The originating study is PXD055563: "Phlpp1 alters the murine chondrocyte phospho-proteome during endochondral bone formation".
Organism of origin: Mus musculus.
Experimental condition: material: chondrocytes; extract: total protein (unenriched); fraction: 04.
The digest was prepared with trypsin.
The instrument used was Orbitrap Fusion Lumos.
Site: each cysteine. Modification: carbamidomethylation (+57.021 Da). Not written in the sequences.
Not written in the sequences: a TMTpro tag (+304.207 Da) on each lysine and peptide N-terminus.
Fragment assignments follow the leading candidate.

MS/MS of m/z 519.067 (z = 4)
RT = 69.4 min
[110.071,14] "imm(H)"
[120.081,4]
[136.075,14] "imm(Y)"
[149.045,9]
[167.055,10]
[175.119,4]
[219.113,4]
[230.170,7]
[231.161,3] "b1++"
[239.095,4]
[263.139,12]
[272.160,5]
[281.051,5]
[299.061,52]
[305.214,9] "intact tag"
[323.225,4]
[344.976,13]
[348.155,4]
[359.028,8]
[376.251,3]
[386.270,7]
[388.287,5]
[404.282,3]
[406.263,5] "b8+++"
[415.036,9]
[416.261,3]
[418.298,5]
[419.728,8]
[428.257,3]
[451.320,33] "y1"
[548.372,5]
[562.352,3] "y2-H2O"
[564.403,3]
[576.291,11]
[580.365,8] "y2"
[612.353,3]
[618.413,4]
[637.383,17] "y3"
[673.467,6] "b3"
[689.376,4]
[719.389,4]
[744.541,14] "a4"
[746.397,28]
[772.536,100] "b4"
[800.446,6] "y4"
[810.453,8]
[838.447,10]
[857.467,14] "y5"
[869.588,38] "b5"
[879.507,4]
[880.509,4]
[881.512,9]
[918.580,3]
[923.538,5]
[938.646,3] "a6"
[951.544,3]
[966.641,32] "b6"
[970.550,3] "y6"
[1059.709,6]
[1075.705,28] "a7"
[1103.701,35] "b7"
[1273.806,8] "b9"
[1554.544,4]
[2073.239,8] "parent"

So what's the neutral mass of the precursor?
By the relation M = (m/z − 1.00728) × 4, M is 2072.239 Da.

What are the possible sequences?
RIVVPPHLGYGEK, secure